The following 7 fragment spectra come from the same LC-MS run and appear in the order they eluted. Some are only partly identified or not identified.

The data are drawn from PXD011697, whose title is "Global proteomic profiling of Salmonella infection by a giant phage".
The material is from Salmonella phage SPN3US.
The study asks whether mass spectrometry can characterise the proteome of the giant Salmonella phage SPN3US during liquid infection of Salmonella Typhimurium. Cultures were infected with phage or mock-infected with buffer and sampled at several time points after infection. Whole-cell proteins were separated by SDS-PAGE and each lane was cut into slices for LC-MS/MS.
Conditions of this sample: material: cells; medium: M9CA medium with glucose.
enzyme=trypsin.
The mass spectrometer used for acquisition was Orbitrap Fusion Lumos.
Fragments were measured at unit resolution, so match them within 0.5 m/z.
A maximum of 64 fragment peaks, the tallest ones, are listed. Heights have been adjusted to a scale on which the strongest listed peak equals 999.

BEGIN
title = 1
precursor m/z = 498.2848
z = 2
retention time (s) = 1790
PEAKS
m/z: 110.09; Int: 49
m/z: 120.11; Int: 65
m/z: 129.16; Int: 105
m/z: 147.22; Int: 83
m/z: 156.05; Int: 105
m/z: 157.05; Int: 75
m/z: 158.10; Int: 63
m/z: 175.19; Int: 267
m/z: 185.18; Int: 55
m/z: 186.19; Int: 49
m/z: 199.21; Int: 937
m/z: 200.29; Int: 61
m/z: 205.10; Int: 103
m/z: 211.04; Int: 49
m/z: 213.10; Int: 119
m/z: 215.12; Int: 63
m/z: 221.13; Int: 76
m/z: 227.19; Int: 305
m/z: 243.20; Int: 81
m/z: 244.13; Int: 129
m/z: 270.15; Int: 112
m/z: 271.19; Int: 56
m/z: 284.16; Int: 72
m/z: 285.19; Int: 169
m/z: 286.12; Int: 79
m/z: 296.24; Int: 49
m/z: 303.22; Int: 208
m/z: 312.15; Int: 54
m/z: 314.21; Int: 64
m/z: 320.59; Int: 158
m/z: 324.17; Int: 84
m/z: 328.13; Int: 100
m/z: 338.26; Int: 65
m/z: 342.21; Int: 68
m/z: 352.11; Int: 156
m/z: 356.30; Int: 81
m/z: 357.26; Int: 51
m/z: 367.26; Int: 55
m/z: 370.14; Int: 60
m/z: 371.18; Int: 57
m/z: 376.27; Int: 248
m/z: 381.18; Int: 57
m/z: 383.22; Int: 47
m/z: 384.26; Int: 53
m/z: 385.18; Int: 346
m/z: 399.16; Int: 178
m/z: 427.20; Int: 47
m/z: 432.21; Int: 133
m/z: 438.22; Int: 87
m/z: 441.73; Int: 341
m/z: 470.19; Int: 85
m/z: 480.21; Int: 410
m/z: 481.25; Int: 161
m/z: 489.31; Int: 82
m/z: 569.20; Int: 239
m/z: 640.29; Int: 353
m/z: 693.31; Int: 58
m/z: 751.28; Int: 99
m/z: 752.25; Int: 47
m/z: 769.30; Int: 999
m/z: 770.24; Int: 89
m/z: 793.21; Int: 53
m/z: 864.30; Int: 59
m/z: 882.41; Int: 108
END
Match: LIEAHEKR 0.99
Formula: C43H74N14O13 | Share of listed intensity explained: 61% | From protein: Putative virion structural protein 5 (SPN3US_0051, G5DEE4)
Fragment matches: 175.19 is y1, 303.22 is y2, 432.21 is y3, 569.20 is y4, 640.29 is y5, 320.59 is y5++, 769.30 is y6, 385.18 is y6++, 882.41 is y7, 441.73 is y7++, 227.19 is b2, 356.30 is b3, 427.20 is b4, 693.31 is b6, 376.27 is y6-H2O++, 199.21 is a2, 328.13 is a3, 399.16 is a4, 285.19 is y2-H2O or y4++, 489.31 is prec-H2O++, 110.09 is imm(H), 770.24 is y6 isotope

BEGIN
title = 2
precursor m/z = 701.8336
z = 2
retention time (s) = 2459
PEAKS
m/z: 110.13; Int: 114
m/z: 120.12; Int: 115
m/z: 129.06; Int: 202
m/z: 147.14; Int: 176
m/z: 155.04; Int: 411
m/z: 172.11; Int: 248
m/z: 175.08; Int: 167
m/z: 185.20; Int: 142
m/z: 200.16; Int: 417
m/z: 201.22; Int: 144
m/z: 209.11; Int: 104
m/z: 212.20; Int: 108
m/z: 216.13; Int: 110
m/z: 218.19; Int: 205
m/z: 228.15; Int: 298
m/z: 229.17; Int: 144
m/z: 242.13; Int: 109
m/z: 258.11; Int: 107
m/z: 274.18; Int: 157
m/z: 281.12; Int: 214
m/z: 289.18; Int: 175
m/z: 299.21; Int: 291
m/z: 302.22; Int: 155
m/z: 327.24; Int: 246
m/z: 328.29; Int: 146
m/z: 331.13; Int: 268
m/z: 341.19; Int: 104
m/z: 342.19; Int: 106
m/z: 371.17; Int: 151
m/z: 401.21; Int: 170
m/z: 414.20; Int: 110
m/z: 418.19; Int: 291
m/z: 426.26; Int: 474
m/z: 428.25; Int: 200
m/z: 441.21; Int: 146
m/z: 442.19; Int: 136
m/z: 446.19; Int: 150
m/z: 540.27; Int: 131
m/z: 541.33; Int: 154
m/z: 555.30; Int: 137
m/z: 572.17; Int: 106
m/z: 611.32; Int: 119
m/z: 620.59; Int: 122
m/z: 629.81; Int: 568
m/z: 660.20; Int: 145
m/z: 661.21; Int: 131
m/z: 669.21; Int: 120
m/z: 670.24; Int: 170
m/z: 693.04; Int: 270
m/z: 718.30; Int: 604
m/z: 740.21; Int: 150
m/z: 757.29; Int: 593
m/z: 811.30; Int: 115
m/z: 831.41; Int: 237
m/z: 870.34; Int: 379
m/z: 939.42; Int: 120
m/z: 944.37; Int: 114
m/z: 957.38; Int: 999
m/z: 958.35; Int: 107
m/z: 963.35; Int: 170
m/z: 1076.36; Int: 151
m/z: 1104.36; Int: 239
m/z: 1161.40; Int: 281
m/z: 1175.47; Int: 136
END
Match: SGPGFSLSEDHAAK 0.99
Formula: C60H91N17O22 | Share of listed intensity explained: 52% | From protein: Uncharacterized protein (SPN3US_0074, G5DEG7)
Fragment matches: 147.14 is y1, 218.19 is y2, 289.18 is y3, 426.26 is y4, 541.33 is y5, 670.24 is y6, 757.29 is y7, 870.34 is y8, 957.38 is y9, 1104.36 is y10, 1161.40 is y11, 629.81 is y12++, 242.13 is b3, 299.21 is b4, 446.19 is b5, 129.06 is y1-H2O, 200.16 is y2-H2O, 939.42 is y9-H2O, 281.12 is b4-H2O, 428.25 is b5-H2O, 418.19 is a5, 693.04 is prec-H2O++, 110.13 is imm(H), 120.12 is imm(F), 958.35 is y9 isotope

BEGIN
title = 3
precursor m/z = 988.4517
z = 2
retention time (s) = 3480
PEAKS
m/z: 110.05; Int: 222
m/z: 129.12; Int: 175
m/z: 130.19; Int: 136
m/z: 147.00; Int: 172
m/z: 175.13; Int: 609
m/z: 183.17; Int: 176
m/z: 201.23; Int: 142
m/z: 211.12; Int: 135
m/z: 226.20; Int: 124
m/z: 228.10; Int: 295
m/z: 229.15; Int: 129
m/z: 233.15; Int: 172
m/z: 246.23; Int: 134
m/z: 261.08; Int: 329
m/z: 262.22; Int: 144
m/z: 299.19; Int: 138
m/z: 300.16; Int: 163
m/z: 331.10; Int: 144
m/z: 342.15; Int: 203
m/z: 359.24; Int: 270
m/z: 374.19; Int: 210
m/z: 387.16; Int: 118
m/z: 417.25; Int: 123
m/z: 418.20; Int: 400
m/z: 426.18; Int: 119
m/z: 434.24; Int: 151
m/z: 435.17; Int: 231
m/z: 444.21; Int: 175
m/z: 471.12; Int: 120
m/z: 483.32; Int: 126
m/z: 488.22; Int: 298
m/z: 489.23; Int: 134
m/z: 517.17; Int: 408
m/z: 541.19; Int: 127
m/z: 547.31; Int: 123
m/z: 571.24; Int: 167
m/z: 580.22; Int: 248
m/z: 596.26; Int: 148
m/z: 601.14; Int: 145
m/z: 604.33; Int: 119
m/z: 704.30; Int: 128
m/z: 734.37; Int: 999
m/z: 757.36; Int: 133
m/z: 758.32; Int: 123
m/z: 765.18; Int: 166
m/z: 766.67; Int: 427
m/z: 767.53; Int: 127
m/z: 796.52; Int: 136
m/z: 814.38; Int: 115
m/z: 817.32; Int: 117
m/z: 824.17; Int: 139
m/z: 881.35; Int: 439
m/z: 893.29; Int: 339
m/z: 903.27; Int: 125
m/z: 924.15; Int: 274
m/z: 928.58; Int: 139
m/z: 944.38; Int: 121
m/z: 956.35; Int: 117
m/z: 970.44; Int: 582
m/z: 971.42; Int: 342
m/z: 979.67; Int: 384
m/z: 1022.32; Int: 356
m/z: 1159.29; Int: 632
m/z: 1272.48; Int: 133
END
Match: INTDPYIHEQGSWMER 0.99
Formula: C86H126N24O28S | Share of listed intensity explained: 34% | From protein: Uncharacterized protein (SPN3US_0230, G5DEX3)
Fragment matches: 175.13 is y1, 435.17 is y3, 765.18 is y6, 893.29 is y7, 1022.32 is y8, 1159.29 is y9, 580.22 is y9++, 1272.48 is y10, 766.67 is y12++, 228.10 is b2, 444.21 is b4, 541.19 is b5, 704.30 is b6, 817.32 is b7, 211.12 is b2-NH3, 426.18 is b4-H2O, 979.67 is prec-H2O++, 110.05 is imm(H)

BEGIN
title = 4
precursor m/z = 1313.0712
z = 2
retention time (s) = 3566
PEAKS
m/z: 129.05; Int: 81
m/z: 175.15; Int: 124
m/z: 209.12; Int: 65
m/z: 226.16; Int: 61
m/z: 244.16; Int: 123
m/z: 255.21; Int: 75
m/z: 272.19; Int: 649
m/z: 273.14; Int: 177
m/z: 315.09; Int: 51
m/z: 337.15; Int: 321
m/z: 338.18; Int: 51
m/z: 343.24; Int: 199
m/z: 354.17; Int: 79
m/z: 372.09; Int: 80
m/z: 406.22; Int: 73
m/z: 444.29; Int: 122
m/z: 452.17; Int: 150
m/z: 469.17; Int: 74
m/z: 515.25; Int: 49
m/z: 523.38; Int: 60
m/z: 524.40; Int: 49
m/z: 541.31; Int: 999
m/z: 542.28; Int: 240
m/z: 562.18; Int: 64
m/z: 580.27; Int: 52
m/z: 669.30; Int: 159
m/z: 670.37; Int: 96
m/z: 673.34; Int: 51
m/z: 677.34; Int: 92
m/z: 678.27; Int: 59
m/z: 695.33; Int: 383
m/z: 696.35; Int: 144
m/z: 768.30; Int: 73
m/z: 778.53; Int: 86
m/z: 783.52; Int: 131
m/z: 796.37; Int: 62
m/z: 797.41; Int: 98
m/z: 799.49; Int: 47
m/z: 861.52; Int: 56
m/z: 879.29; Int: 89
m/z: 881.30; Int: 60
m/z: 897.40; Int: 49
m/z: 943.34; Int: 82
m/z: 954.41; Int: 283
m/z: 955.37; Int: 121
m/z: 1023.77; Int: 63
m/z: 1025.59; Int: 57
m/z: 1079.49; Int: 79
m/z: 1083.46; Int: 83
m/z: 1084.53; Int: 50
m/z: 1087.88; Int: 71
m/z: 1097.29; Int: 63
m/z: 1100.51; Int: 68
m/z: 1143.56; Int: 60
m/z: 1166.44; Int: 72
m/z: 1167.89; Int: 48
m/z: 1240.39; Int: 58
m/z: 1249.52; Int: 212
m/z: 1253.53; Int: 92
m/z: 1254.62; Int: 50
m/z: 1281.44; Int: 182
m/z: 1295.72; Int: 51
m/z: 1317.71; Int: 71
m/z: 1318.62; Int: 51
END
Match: [Gln->pyro-Glu]-QPQDKDTM[Oxidation]FAFSM[Oxidation]EGNNQPTAPR 0.99
Formula: C110H165N31O40S2 | Share of listed intensity explained: 64%
Fragment matches: 175.15 is y1, 272.19 is y2, 343.24 is y3, 444.29 is y4, 541.31 is y5, 669.30 is y6, 783.52 is y7, 897.40 is y8, 954.41 is y9, 1083.46 is y10, 1317.71 is y12, 209.12 is b2, 337.15 is b3, 452.17 is b4, 580.27 is b5, 695.33 is b6, 796.37 is b7, 943.34 is b8, 255.21 is y2-NH3, 523.38 is y5-H2O, 562.18 is b5-H2O, 677.34 is b6-H2O, 1143.56 is b10-H2O, 542.28 is y5 isotope, 696.35 is b6 isotope, 955.37 is y9 isotope, 1084.53 is y10 isotope, 1318.62 is y12 isotope

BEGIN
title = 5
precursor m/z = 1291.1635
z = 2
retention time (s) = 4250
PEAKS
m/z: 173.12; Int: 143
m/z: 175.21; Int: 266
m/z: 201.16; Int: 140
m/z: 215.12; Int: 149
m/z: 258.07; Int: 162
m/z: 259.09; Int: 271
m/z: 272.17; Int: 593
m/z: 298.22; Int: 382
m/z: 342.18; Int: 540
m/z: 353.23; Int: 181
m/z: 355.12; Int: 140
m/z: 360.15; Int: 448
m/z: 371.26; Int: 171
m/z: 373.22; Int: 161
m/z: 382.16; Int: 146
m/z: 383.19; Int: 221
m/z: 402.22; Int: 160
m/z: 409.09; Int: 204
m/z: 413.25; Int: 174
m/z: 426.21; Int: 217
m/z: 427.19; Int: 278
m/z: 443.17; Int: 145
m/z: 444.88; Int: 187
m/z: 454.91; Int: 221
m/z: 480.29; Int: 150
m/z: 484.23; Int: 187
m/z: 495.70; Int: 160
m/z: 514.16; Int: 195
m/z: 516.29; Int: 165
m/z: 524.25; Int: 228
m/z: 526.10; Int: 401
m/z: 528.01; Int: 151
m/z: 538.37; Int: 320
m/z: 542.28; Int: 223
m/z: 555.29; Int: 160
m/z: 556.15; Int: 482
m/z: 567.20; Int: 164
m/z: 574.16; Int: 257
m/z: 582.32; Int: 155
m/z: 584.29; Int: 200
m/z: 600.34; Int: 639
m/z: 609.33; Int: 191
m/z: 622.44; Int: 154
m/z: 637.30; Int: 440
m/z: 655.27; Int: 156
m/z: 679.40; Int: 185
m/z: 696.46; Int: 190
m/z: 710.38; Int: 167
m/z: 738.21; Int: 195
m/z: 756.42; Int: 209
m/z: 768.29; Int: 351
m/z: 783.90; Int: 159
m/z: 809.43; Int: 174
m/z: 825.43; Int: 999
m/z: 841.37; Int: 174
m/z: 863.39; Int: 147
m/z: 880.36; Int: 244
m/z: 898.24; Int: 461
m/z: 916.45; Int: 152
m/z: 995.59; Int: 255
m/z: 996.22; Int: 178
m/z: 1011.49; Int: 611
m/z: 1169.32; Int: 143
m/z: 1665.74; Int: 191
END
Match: EETITVTAAPAAQESAWGPAPTIAAK 0.90
Formula: C114H181N29O39 | Share of listed intensity explained: 37%
Fragment matches: 402.22 is y4, 600.34 is y6, 768.29 is y8, 825.43 is y9, 1011.49 is y10, 1665.74 is y17, 259.09 is b2, 360.15 is b3, 574.16 is b5, 916.45 is b9, 201.16 is y2-NH3, 582.32 is y6-H2O, 342.18 is b3-H2O, 556.15 is b5-H2O, 655.27 is b6-H2O, 756.42 is b7-H2O, 995.59 is y21-H2O++ or b10-H2O

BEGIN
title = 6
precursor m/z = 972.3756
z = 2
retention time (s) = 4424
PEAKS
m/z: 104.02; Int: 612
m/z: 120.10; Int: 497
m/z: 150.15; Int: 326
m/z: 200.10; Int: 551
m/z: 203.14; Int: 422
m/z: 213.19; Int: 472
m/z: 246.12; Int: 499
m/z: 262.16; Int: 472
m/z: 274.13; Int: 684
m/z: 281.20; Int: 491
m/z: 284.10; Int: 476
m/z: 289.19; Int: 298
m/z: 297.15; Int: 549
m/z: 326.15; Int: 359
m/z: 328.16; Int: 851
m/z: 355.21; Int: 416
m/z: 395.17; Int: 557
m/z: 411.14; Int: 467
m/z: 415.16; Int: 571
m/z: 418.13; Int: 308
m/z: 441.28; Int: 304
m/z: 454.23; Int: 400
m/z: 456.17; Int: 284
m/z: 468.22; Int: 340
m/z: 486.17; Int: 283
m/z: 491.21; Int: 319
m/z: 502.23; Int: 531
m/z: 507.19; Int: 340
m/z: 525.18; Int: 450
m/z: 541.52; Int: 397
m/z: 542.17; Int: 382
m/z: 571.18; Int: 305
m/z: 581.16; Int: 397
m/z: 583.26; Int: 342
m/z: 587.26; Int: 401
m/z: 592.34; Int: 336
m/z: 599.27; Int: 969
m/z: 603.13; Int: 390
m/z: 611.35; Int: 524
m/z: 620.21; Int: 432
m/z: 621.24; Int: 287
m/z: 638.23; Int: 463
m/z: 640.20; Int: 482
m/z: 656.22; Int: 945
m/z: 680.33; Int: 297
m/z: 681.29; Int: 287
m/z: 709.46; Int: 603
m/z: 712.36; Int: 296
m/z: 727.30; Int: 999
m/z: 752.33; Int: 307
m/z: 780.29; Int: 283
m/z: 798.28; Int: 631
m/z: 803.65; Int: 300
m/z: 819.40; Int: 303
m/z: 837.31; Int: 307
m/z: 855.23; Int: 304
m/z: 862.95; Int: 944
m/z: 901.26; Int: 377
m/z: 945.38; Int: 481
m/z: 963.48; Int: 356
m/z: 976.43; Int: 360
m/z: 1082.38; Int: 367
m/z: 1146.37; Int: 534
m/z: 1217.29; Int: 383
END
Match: SDAPDLGAAGGMGGM[Oxidation]GGMGGMM 0.65 or SDAPDLGAAGGM[Oxidation]GGMGGMGGMM 0.35
Fragment matches (first sequence): 150.15 is y1, 281.20 is y2, 395.17 is y4, 583.26 is y6, 640.20 is y7, 901.26 is y10, 1146.37 is y13, 1217.29 is y14, 203.14 is b2, 274.13 is b3, 486.17 is b5, 599.27 is b6, 656.22 is b7, 727.30 is b8, 798.28 is b9, 855.23 is b10, 638.23 is b7-H2O, 780.29 is b9-H2O, 837.31 is b10-H2O, 246.12 is a3, 963.48 is prec-H2O++, 104.02 is imm(M)

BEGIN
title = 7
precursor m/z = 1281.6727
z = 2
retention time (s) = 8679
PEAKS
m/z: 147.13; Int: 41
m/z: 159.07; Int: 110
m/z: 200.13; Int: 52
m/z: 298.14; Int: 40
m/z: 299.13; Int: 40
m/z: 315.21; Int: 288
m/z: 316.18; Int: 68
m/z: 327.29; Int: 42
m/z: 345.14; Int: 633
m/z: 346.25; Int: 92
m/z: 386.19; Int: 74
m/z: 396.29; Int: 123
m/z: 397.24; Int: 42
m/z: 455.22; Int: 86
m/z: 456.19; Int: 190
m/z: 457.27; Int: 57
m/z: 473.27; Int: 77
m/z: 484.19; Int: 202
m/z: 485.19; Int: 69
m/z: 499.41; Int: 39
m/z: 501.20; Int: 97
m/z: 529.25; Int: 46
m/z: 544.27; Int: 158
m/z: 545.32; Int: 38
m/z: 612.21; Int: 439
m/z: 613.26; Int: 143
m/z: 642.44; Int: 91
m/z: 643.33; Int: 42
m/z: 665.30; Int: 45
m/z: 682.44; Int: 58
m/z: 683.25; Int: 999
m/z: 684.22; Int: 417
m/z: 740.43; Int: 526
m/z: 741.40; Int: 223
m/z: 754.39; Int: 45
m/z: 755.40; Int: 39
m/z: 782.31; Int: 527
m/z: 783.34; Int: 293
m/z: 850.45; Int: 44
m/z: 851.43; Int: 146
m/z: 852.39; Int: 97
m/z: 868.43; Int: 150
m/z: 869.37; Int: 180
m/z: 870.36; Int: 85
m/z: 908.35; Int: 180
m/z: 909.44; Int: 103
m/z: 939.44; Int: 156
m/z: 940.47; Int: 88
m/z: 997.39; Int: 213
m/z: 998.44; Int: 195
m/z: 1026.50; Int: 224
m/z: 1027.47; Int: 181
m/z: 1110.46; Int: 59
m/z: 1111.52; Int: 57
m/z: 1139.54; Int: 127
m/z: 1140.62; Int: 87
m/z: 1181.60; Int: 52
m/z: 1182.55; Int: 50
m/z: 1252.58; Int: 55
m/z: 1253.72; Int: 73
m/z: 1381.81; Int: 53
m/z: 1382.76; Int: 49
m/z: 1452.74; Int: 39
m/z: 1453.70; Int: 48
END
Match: [Gln->pyro-Glu]-QWWQAVSGALAELLSAQPVAQPTK 0.99
Formula: C118H180N30O34 | Share of listed intensity explained: 82%
Fragment matches: 147.13 is y1, 345.14 is y3, 473.27 is y4, 544.27 is y5, 643.33 is y6, 740.43 is y7, 868.43 is y8, 939.44 is y9, 1026.50 is y10, 1139.54 is y11, 1252.58 is y12, 1381.81 is y13, 1452.74 is y14, 298.14 is b2, 484.19 is b3, 612.21 is b4, 683.25 is b5, 782.31 is b6, 869.37 is b7, 997.39 is b9, 1110.46 is b10, 1181.60 is b11, 327.29 is y3-H2O, 455.22 is y4-H2O, 850.45 is y8-H2O, 682.44 is y13-H2O++, 665.30 is b5-H2O, 908.35 is b8-H2O, 754.39 is a6, 456.19 is a3 or y4-NH3, 851.43 is y8-NH3 or b7-H2O, 159.07 is imm(W), 485.19 is b3 isotope, 545.32 is y5 isotope, 613.26 is b4 isotope, 684.22 is b5 isotope, 741.40 is y7 isotope, 783.34 is b6 isotope, 870.36 is b7 isotope, 909.44 is b8-H2O isotope, 940.47 is y9 isotope, 1027.47 is y10 isotope, 1140.62 is y11 isotope, 1382.76 is y13 isotope